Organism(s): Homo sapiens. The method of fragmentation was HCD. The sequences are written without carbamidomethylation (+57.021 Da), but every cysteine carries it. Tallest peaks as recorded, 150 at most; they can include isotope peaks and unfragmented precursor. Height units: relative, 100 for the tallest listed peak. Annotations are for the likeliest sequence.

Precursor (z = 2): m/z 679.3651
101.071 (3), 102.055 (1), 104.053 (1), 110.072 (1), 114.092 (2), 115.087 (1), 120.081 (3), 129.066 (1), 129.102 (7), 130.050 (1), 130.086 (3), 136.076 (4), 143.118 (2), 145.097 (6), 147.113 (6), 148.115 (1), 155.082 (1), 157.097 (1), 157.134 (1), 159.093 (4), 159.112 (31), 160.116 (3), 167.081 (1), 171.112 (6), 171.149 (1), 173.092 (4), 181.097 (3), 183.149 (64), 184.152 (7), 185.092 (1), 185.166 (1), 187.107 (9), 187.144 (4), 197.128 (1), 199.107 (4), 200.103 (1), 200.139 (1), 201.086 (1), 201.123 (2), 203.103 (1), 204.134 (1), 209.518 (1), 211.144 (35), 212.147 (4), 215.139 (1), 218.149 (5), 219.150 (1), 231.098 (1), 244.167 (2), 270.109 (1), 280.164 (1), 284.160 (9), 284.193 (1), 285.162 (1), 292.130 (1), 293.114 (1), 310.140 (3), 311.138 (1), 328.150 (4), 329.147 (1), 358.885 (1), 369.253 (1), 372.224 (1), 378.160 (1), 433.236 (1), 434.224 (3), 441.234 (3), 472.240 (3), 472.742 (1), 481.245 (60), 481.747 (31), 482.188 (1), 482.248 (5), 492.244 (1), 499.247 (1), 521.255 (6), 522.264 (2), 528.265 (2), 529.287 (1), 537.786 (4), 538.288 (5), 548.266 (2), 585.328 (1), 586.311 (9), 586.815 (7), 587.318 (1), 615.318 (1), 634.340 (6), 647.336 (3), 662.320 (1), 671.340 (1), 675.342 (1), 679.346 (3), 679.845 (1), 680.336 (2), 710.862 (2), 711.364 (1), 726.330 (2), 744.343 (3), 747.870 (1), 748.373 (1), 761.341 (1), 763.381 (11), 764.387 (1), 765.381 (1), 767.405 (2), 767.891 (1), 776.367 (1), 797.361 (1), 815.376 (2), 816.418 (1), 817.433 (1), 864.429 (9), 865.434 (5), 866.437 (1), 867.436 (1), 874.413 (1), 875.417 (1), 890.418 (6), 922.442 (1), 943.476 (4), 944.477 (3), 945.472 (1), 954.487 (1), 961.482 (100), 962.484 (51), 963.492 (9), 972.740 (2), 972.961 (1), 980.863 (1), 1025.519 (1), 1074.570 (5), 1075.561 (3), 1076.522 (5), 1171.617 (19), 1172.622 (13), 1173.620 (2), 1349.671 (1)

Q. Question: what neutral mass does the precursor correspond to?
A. 1356.716 Da; that is (m/z − 1.00728) times 2.

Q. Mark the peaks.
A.
- y1 +K, 147.11
- y2 +A, 218.15
- y4 +SE, 434.22
- y5 +S, 521.26
- y6 +L, 634.34
- y7 +E, 763.38
- y8 +T, 864.43
- y9 +P, 961.48
- y9^2, 481.25
- y10 +L, 1074.57
- y10^2, 537.79
- y11 +P, 1171.62
- y11^2, 586.31
- b2 +SV, 187.11
- b3 +P, 284.16
- y1-H2O, 129.10
- y1-NH3, 130.09
- y2-H2O, 200.14
- y2-NH3, 201.12
- y9-H2O, 943.48
- y9-H2O^2, 472.24
- a2, 159.11
- internal PT-CO, 171.11
- internal EA-CO, 173.09
- internal PT-H2O, 181.10
- internal PL-CO, 183.15
- internal VP, 197.13
- internal PT, 199.11
- internal EA, 201.09
- internal TE-CO, 203.10
- internal PL, 211.14
- internal TE, 231.10
- internal PTE-H2O, 310.14
- internal PTE, 328.15
- internal LPTE, 441.23
- internal PTELS, 528.27
- internal PLPTE, 538.29
- immonium E, 102.06
- y1+i, 148.12
- a2+i, 160.12
- internal PL-CO+i, 184.15
- internal PL+i, 212.15
- y2+i, 219.15
- b3+i, 285.16
- y9-H2O^2+i, 472.74
- y9^2+i, 481.75
- y9^2+2i, 482.25
- y11^2+i, 586.82
- y11^2+2i, 587.32
- y7+i, 764.39
- y8+i, 865.43
- y8+2i, 866.44
- y8+3i, 867.44
- y9-H2O+i, 944.48
- y9-H2O+2i, 945.47
- y9+i, 962.48
- y9+2i, 963.49
- y11+i, 1172.62
- y11+2i, 1173.62

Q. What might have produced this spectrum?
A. SVPLPTELSSEAK
Certainty: confident, 99%

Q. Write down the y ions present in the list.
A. y1, y2, y4, y5, y6, y7, y8, y9, y10 and y11.

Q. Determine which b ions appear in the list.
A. b2 and b3.

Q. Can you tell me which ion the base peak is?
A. For m/z 961.482, the assignment is y9: the last 9 residues (PTELSSEAK), charge 1+.